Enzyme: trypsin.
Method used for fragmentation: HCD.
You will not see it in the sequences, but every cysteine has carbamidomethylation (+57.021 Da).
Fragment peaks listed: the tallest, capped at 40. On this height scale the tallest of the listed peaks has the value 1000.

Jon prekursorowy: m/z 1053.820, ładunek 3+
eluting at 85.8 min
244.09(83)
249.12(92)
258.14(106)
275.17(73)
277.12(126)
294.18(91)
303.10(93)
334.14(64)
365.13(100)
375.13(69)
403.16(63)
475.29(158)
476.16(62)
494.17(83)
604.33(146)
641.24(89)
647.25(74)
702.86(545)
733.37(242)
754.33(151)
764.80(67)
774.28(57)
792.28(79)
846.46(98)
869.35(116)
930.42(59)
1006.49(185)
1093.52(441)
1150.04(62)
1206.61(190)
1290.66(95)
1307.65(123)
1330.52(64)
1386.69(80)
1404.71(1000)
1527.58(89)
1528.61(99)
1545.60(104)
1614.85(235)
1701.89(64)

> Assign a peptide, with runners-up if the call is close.
FEGCFIDSMQDQSPLPTLSCIEESLQK
Probability: 99%

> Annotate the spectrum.
244.09 (internal QD), 249.12 (a2), 258.14 (y2-NH3), 275.17 (y2), 277.12 (b2), 334.14 (b3), 365.13 (internal GCF), 375.13 (internal MQD), 403.16 (internal CIE), 475.29 (y4), 476.16 (b4-H2O), 494.17 (b4), 604.33 (y5), 641.24 (b5), 702.86 (y12^2+), 733.37 (y6), 754.33 (b6), 846.46 (y7), 869.35 (b7), 1006.49 (y8), 1093.52 (y9), 1206.61 (y10), 1307.65 (y11), 1330.52 (b11), 1386.69 (y12-H2O), 1404.71 (y12), 1527.58 (b13-H2O), 1545.60 (b13), 1614.85 (y14), 1701.89 (y15)

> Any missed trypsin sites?
Missed cleavages: none.

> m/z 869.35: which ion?
m/z 869.35 is b7: the first 7 residues (FEGCFID), charge 1+.